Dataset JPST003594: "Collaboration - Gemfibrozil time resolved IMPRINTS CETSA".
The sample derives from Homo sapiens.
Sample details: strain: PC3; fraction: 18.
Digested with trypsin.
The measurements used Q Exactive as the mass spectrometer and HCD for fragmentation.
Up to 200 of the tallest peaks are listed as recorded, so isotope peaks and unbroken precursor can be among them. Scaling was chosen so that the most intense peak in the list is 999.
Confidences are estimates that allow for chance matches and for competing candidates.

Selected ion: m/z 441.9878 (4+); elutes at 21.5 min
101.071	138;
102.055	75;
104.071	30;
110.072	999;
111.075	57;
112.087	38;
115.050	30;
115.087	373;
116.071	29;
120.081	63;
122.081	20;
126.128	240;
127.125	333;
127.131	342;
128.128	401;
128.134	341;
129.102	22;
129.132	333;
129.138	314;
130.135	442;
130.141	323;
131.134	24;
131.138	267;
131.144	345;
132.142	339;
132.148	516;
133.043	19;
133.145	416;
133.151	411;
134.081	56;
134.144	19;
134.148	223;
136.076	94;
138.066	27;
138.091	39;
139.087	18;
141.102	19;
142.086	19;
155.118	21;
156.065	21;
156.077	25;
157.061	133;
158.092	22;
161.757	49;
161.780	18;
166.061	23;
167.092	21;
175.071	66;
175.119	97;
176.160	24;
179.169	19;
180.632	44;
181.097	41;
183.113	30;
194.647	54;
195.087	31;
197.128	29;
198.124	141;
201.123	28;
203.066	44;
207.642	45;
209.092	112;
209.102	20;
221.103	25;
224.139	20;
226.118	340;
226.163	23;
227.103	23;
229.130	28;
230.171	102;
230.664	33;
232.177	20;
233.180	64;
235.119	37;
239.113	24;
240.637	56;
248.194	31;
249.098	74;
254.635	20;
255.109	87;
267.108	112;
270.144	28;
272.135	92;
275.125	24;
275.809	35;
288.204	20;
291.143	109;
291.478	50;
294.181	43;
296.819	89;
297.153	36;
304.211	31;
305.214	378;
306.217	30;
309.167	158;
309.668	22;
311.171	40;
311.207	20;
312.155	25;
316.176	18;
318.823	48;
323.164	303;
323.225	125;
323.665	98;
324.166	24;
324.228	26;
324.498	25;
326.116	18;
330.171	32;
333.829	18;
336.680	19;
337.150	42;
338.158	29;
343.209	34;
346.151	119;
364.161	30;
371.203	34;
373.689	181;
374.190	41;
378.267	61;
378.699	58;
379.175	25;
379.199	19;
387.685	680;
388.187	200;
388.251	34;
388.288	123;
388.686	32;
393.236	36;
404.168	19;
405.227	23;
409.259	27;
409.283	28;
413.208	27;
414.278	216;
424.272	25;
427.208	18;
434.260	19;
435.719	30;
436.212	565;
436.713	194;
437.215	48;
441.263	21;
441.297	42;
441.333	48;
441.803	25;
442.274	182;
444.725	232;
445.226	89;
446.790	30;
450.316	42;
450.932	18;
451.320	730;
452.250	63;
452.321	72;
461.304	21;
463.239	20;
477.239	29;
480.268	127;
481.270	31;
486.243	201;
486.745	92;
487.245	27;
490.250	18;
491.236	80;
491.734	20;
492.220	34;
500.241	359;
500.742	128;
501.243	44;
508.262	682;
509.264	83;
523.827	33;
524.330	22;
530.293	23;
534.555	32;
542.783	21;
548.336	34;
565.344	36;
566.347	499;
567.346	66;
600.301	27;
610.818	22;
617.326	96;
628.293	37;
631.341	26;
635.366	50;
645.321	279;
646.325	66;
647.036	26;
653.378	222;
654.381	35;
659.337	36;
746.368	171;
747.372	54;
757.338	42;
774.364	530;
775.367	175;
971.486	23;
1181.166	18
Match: DRVHHEPQLSDK[TMTpro] - 99%
Mods: a TMTpro tag on K12
Theoretical neutral mass: 1763.9239 Da
Precursor error: -1.0 ppm
Share of listed intensity explained: 75%
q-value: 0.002
Protein's organism: Homo sapiens
Order not shown by the fragments: D1-R2
Ions assigned:
- 101.071: imm. Q
- 102.055: imm. E
- 110.072: imm. H
- 111.075: imm. H 13C
- 112.087: imm. R-NH3
- 126.128: tag reporter
- 127.125: tag reporter
- 127.131: tag reporter
- 128.128: tag reporter
- 128.134: tag reporter
- 129.132: tag reporter
- 129.138: tag reporter
- 130.135: tag reporter
- 130.141: tag reporter
- 131.134: tag reporter
- 131.138: tag reporter
- 131.144: tag reporter
- 132.142: tag reporter
- 132.148: tag reporter
- 133.145: tag reporter
- 133.151: tag reporter
- 134.144: tag reporter
- 134.148: tag reporter
- 175.071: int(SD-CO)
- 183.113: int(LS-H2O)
- 198.124: int(PQ-CO)
- 201.123: int(LS)
- 203.066: int(SD)
- 209.092: int(EP-H2O)
- 226.118: int(PQ)
- 226.163: y1^2
- 227.103: int(EP)
- 239.113: int(HE-CO)
- 249.098: int(HE-H2O)
- 254.635: b4^2
- 255.109: b2-NH3
- 267.108: int(HE)
- 272.135: b2
- 275.125: int(HH)
- 291.143: b7^3
- 291.478: b7^3 13C
- 305.214: whole tag
- 306.217: whole tag 13C
- 323.164: b5^2
- 323.665: b5^2 13C
- 324.166: b5^2 13C2
- 333.829: b8^3
- 343.209: a3
- 346.151: int(HEP-H2O)
- 364.161: int(HEP)
- 371.203: b3
- 379.175: b6-NH3^2
- 387.685: b6^2
- 388.187: b6^2 13C
- 388.686: b6^2 13C2
- 393.236: int(RVH)
- 404.168: int(HHE)
- 427.208: b7-H2O^2
- 436.212: b7^2
- 436.713: b7^2 13C
- 437.215: b7^2 13C2
- 451.320: y1
- 452.321: y1 13C
- 480.268: a4
- 481.270: a4 13C
- 490.250: b4-H2O
- 491.236: b4-NH3
- 492.220: int(HEPQ)
- 500.241: b8^2
- 500.742: b8^2 13C
- 501.243: b8^2 13C2
- 508.262: b4
- 509.264: b4 13C
- 530.293: int(RVHH)
- 548.336: y2-H2O
- 566.347: y2
- 567.346: y2 13C
- 600.301: b10^2
- 617.326: a5
- 628.293: b5-NH3
- 635.366: y3-H2O
- 645.321: b5
- 646.325: b5 13C
- 653.378: y3
- 654.381: y3 13C
- 746.368: a6
- 747.372: a6 13C
- 757.338: b6-NH3
- 774.364: b6
- 775.367: b6 13C